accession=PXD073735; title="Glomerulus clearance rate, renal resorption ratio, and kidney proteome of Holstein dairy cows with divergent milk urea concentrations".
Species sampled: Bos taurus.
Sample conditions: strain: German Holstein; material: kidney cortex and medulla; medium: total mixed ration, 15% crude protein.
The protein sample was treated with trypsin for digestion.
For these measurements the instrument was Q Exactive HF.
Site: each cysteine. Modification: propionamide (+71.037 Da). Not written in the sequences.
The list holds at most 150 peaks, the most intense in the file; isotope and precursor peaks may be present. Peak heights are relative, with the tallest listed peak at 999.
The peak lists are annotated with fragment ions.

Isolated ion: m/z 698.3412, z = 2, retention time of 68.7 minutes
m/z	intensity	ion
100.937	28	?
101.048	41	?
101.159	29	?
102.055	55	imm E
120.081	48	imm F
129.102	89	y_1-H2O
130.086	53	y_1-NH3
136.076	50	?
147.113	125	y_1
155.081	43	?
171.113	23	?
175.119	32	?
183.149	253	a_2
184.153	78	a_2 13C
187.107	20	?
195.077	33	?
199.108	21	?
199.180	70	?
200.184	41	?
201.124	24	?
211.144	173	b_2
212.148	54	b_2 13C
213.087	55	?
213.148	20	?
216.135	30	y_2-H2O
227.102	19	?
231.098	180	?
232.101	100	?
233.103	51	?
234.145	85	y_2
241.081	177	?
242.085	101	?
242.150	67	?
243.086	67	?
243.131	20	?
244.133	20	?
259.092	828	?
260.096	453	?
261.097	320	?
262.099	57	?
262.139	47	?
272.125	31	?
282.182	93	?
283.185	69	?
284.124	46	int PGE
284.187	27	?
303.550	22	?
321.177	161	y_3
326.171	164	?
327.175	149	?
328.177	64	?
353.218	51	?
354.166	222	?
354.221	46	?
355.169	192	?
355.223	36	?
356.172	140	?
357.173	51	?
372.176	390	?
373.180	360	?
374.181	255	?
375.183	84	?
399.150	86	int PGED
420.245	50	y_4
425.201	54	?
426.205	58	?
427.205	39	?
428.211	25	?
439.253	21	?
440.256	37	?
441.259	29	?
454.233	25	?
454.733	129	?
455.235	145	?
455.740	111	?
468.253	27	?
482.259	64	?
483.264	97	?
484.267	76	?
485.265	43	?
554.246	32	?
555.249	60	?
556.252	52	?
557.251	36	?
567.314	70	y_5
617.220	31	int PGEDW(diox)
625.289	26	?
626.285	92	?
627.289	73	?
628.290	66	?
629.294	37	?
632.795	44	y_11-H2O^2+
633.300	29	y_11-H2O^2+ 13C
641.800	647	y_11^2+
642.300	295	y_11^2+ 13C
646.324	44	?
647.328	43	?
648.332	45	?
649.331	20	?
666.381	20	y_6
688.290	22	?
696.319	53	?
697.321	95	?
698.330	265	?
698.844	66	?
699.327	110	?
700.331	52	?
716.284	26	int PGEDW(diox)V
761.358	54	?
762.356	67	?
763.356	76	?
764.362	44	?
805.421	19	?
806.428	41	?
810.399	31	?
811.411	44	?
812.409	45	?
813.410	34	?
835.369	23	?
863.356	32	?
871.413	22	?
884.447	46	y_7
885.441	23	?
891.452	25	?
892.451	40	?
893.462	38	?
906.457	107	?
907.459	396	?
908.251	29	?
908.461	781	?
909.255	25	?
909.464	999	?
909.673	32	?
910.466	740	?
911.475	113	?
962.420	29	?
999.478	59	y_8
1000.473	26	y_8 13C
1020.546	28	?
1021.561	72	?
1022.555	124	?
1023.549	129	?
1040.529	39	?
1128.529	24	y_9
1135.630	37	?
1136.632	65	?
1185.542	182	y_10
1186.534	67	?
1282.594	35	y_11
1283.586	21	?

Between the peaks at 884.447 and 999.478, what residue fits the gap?
Gap: 115.031 | Match: aspartate (D) | Residue mass: 115.027

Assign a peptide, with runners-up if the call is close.
LPGEDW(diox)VFVSSK, 90%